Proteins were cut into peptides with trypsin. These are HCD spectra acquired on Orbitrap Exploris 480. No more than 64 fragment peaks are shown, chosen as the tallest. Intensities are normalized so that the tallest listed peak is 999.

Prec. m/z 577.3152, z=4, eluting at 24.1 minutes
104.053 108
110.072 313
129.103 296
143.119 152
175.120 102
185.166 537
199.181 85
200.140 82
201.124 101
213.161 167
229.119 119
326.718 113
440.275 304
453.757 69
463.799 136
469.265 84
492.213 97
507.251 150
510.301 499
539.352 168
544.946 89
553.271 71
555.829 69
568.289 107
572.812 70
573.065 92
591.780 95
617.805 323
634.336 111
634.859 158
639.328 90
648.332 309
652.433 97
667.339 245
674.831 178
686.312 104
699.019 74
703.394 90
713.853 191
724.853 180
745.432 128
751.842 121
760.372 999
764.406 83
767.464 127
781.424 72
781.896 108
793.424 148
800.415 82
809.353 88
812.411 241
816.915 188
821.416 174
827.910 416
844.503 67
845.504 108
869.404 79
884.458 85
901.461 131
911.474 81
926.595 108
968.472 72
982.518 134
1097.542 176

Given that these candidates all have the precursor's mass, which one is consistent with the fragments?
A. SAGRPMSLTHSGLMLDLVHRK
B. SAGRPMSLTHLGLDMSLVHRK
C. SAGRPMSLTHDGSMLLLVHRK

Candidate A. Matching the b and y ions to the spectrum gives 14 for A, 11 for B and 11 for C.

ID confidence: 99%
Peak labels:
ion	m/z
y3+	440.28
y4+	539.35
y5+	652.43
y5++	326.72
y6+	767.46
y11++	634.86
y12++	703.39
y12+++	469.27
b8+	800.42
b9+	901.46
b13++	648.33
b14++	713.85
b16++	827.91
b17++	884.46
y1-H2O+	129.10
b13-H2O++	639.33
prec-H2O++++	572.81
prec-NH3++++	573.07
Imm-M	104.05
Imm-H	110.07